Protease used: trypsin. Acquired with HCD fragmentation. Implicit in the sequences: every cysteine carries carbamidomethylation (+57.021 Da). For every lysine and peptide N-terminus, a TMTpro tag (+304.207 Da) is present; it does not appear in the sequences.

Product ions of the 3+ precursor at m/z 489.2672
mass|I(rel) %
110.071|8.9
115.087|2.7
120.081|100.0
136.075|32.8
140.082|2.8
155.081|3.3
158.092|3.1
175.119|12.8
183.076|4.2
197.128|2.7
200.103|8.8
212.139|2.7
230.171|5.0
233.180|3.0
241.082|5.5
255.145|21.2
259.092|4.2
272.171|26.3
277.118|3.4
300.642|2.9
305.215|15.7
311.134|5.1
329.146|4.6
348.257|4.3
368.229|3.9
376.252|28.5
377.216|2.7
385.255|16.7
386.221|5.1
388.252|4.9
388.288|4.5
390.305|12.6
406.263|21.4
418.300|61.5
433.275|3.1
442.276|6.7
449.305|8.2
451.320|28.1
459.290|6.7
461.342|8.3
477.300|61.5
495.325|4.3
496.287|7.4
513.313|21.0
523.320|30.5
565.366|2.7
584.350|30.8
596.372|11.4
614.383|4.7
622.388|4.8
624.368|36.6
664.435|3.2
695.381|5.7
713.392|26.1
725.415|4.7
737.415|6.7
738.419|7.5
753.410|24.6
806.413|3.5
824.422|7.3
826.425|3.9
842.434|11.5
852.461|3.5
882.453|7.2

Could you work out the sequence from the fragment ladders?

A neutral mass of 1464.780 Da follows from the precursor at m/z 489.2672 with charge 3+.

Beginning at water plus a proton (19.018), read the y ions from the C-terminus:
y1 175.119: +156.101 = R
y2 272.171: +97.052 = P
y3 385.255: +113.084 = L/I
y4 513.313: +128.058 = Q
y5 584.350: +71.037 = A
y6 713.392: +129.042 = E
y7 842.434: +129.042 = E
Last y -> MH+ (whole peptide): 623.35 = a gap (could be R + Y, after taking off the terminal +304.21, in either order)

Take a proton (1.007) as the start and read the b series from the N-terminus:
b1 406.263: +405.256 = T with the terminal +304.21
b2 477.300: +71.037 = A
b3 624.368: +147.068 = F
b4 753.410: +129.042 = E
b5 882.453: +129.043 = E

It matches TAFEEAQLPR, which is 1464.790 Da by calculation. These steps cannot tell L from I.

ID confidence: 0.90
Fragment ions: imm. F = 120.08, y1-NH3 = 158.09, y1 = 175.12, int AQ = 200.10, int EE-H2O = 241.08, y2-NH3 = 255.15, int EE = 259.09, y2 = 272.17, int FE = 277.12, whole tag = 305.22, int EAQ-H2O = 311.13, int EAQ = 329.15, y3-NH3 = 368.23, y3 = 385.26, b1 = 406.26, a2 = 449.31, b2-H2O = 459.29, b2 = 477.30, y4-NH3 = 496.29, y4 = 513.31, y5 = 584.35, a3 = 596.37, b3 = 624.37, y6-H2O = 695.38, y6 = 713.39, a4 = 725.42, b4 = 753.41, y7-H2O = 824.42, y7 = 842.43, b5 = 882.45